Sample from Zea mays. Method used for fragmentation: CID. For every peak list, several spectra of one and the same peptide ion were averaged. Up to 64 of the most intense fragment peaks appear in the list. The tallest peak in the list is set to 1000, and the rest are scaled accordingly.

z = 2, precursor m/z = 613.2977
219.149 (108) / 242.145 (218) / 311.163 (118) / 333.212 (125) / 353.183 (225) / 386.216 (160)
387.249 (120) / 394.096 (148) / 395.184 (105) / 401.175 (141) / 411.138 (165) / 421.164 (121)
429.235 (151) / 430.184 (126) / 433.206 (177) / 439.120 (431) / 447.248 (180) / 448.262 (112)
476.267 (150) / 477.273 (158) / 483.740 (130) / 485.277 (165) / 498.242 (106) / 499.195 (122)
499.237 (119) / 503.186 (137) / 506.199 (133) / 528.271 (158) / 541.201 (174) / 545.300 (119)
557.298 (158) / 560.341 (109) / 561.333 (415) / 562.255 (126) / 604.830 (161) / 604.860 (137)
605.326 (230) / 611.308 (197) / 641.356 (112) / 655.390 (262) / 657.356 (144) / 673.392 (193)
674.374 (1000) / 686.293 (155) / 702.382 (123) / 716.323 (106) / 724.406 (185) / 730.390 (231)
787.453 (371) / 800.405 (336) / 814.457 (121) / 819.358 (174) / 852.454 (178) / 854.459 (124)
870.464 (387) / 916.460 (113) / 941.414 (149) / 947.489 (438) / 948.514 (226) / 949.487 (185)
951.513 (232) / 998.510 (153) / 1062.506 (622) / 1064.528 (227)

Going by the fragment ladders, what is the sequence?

Precursor: m/z 613.2977; charge: 2+; neutral mass: 1224.581 Da.

From the C-terminus, the y series, with water plus one proton (19.018) as its origin:
y(n) 333.212: +314.194 = tentatively K + W, order unknown
y(n) 447.248: +114.036 = N
y(n) 560.341: +113.093 = L/I
y(n) 674.374: +114.033 = N
y(n) 787.453: +113.079 = L/I
y(n) 947.489: +160.036 = tentatively C + G, order unknown
y(n) 1062.506: +115.017 = D
MH+ - last y ion: 163.08 = Y

Putting the steps together: YD[160.036]LNLN[314.194]. This is not a full sequence. Mass does not tell L from I, so L stands for either.

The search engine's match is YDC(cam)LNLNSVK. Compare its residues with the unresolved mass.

The gap of 160.036 is C(cam), calculated 160.031.
The gap of 314.194 is SVK, calculated 314.195.
Total: 1224.581 Da calculated, 1224.581 Da from the precursor.

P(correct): 0.99
Fragment assignments: 333.21 -> y3; 429.24 -> y4-H2O; 439.12 -> b3; 447.25 -> y4; 503.19 -> int DC(cam)LN; 560.34 -> y5; 657.36 -> y6-NH3; 674.37 -> y6; 787.45 -> y7; 947.49 -> y8; 1062.51 -> y9